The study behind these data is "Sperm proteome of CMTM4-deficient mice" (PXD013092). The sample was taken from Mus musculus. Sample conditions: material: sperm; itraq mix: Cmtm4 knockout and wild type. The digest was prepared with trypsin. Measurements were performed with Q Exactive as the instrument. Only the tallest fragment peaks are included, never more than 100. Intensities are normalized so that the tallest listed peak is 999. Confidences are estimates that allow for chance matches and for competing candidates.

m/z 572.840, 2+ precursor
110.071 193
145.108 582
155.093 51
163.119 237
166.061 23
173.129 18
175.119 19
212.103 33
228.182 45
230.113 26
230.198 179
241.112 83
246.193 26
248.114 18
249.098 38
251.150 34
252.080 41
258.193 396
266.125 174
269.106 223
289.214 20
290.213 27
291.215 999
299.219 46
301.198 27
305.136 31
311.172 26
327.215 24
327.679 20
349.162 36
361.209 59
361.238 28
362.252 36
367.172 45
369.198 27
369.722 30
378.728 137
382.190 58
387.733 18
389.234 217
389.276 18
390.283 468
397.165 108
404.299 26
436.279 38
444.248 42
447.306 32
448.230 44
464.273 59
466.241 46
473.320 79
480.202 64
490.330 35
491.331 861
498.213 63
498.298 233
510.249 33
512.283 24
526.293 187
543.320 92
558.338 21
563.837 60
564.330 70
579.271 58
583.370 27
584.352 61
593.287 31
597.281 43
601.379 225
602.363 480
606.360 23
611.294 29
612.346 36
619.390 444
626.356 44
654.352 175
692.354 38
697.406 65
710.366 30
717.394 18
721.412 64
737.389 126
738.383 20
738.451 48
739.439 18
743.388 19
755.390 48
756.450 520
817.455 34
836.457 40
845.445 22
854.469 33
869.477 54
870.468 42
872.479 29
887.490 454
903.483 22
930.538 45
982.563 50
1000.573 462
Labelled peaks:
ion	m/z
immonium H	110.071
cleaved tag	145.108
int. QT-H2O	212.103
int. QT	230.113
a(1)	230.198
int. MH-CO	241.112
b(1)	258.193
int. HQ	266.125
int. MH	269.106
y(1)	291.215
b(4)++	327.679
int. HQT-H2O	349.162
a(2)	361.238
int. HQT	367.172
b(5)-H2O++	369.198
y(5)-H2O++	369.722
y(5)++	378.728
b(2)	389.234
y(2)	390.283
int. MHQ	397.165
y(6)++	444.248
int. HQTV	466.241
y(3)-H2O	473.320
y(3)	491.331
int. MHQT	498.213
a(3)	498.298
b(3)	526.293
precursor-H2O++	563.837
precursor-NH3++	564.330
y(4)-H2O	601.379
y(4)-NH3	602.363
y(4)	619.390
a(4)	626.356
b(4)	654.352
b(5)-H2O	737.389
y(5)	756.450
b(6)-H2O	836.457
b(6)	854.469
y(6)-H2O	869.477
y(6)-NH3	870.468
y(6)	887.490
Rank 1: [iTRAQ4plex]-IMHQTVK[iTRAQ4plex] (very high)
Modifications: an iTRAQ 4-plex tag on the N-terminus and an iTRAQ 4-plex tag on K7; Elemental formula: C45[13C]6H89N13[15N]2O12S; Monoisotopic mass: 1143.6678 Da; Explained intensity: 75%; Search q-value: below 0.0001; Taxon: Mus musculus; Residues whose order the peaks leave open: none